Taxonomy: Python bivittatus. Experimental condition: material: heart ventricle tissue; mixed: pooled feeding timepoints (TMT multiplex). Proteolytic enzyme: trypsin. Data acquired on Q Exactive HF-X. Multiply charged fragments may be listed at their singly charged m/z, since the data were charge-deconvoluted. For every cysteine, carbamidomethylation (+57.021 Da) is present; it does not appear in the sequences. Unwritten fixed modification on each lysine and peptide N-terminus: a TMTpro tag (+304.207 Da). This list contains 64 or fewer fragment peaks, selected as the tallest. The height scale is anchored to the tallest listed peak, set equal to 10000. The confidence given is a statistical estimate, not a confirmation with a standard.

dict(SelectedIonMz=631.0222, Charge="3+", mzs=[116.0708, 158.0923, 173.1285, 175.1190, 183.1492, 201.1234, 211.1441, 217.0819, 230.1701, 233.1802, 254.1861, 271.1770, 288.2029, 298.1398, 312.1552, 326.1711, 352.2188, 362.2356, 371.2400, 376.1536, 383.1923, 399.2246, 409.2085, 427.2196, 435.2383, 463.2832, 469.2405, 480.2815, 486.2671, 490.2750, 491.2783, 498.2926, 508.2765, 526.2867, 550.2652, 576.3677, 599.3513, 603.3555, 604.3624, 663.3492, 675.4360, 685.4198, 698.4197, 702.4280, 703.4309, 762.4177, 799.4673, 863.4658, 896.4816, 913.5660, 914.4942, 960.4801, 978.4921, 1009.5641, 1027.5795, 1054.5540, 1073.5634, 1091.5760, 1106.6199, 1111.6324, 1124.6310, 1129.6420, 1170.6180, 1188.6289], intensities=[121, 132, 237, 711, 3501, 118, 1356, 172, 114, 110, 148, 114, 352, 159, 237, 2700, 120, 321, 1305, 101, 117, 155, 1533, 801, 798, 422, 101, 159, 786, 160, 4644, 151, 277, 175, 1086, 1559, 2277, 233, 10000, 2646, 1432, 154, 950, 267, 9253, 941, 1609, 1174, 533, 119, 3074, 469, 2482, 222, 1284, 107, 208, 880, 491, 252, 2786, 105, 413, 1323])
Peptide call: GELVPLDTVLDM[Oxidation]LR [secure]
Formula: C77[13C]7H144N18[15N]2O26S | Calculated monoisotopic mass: 1890.0457 Da | Precursor mass error: -0.5 ppm | Explained intensity: 92% | Protein: Adenylate kinase isoenzyme 1 (AK1, A0A9F2R323) | Position in protein: 426-439 | Stretches of unproven order: none
Ions assigned:
* 604.3624 = b3
* 703.4309 = b4
* 491.2783 = b2
* 183.1492 = internal PL-CO
* 914.4942 = y8-CH4SO
* 1124.6310 = y10-CH4SO
* 326.1711 = internal PLD
* 663.3492 = y5
* 978.4921 = y8
* 599.3513 = y5-CH4SO
* 799.4673 = y7-CH4SO
* 576.3677 = a3
* 675.4360 = a4
* 211.1441 = internal PL
* 1188.6289 = y10
* 371.2400 = y3-CH4SO
* 1027.5795 = y9-CH4SO
* 863.4658 = y7
* 550.2652 = y4
* 698.4197 = y6-CH4SO
* 762.4177 = y6
* 1091.5760 = y9
* 427.2196 = internal PLDT
* 435.2383 = y3
* 486.2671 = y4-CH4SO
* 175.1190 = y1
* 960.4801 = y8-H2O
* 463.2832 = a2
* 1170.6180 = y10-H2O
* 288.2029 = y2
* 362.2356 = b1
* 1111.6324 = b8-H2O
* 173.1285 = internal TV-CO
* 1073.5634 = y9-H2O
* 526.2867 = internal PLDTV
* 217.0819 = internal DT
* 685.4198 = b4-H2O
* 158.0923 = y1-NH3
* 913.5660 = b6
* 201.1234 = internal TV
* 271.1770 = y2-NH3
* 1129.6420 = b8
* 376.1536 = internal LDM[Oxidation]